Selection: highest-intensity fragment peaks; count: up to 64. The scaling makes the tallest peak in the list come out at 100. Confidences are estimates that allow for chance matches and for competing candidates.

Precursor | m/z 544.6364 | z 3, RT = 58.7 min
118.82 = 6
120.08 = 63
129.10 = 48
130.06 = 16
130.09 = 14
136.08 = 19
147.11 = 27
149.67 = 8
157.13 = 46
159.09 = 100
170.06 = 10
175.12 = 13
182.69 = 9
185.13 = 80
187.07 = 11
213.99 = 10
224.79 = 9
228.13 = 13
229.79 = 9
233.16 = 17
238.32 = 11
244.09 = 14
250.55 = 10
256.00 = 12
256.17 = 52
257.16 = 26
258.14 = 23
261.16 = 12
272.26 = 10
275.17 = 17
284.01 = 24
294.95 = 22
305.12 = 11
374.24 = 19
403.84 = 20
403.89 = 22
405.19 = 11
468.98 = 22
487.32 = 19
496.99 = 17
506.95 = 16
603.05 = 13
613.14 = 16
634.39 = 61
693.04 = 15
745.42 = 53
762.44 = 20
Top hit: LAALADQWQFLVQK as its M+1 isotope, probability 0.90
Modified residues: none
Molecular formula: C77H119N19O20
From protein: Spectrin alpha chain, non-erythrocytic 1 (SPTAN1, Q13813)
Residues: 1633-1646
Protein's organism: Homo sapiens
Assignments:
118.82 = 6 [?]
120.08 = 63 [imm. F]
129.10 = 48 [y1-H2O+]
130.06 = 16 [?]
130.09 = 14 [y1-NH3+]
136.08 = 19 [?]
147.11 = 27 [y1+]
149.67 = 8 [?]
157.13 = 46 [a2+]
159.09 = 100 [imm. W]
170.06 = 10 [?]
175.12 = 13 [?]
182.69 = 9 [?]
185.13 = 80 [b2+]
187.07 = 11 [AD internal]
213.99 = 10 [?]
224.79 = 9 [?]
228.13 = 13 [VQ internal]
229.79 = 9 [?]
233.16 = 17 [FL-CO internal]
238.32 = 11 [?]
244.09 = 14 [DQ internal]
250.55 = 10 [?]
256.00 = 12 [?]
256.17 = 52 [b3+]
257.16 = 26 [?]
258.14 = 23 [y2-NH3+]
261.16 = 12 [FL internal]
272.26 = 10 [?]
275.17 = 17 [y2+]
284.01 = 24 [?]
294.95 = 22 [?]
305.12 = 11 [?]
374.24 = 19 [y3+]
403.84 = 20 [?]
403.89 = 22 [?]
405.19 = 11 [?]
468.98 = 22 [?]
487.32 = 19 [y4+]
496.99 = 17 [?]
506.95 = 16 [?]
603.05 = 13 [?]
613.14 = 16 [?]
634.39 = 61 [y5+]
693.04 = 15 [?]
745.42 = 53 [y6-NH3+]
762.44 = 20 [y6+]

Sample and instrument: Source organism: Homo sapiens. Enzyme used for proteolysis: trypsin. Fragmentation type: HCD.